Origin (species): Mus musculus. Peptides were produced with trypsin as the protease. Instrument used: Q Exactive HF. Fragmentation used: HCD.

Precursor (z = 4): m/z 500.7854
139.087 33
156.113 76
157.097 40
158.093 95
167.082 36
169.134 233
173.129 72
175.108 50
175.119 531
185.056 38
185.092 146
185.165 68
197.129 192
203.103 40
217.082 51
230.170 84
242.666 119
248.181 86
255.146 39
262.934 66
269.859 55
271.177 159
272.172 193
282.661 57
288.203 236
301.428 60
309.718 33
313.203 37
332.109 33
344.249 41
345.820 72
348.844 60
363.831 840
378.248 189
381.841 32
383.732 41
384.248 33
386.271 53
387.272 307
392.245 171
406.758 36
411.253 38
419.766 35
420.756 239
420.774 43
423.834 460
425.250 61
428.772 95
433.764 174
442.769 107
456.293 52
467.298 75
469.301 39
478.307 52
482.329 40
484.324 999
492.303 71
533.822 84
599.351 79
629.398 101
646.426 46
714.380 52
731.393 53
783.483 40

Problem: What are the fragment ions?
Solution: {"y1-NH3": 158.093, "int PV-CO": 169.134, "int TT-CO": 175.108, "y1": 175.119, "int TT-H2O": 185.092, "int PV": 197.129, "int TT": 203.103, "int TD": 217.082, "tag ion": 230.170, "y4^2+": 242.666, "y2-NH3": 271.177, "y2": 288.203, "int TDD": 332.109, "b4-NH3^2+": 383.732, "b1": 386.271, "y3": 387.272, "b4^2+": 392.245, "b5-H2O^2+": 433.764, "b5^2+": 442.769, "y4-NH3": 467.298, "b2-NH3": 482.329, "y4": 484.324, "b6^2+": 492.303, "b7-H2O^2+": 533.822, "y5": 599.351, "b3-NH3": 629.398, "b3": 646.426, "y6": 714.380, "b4": 783.483}

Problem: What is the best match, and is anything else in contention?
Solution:
1. (tmt)-RIFHTVTTTDDPVIR | 99%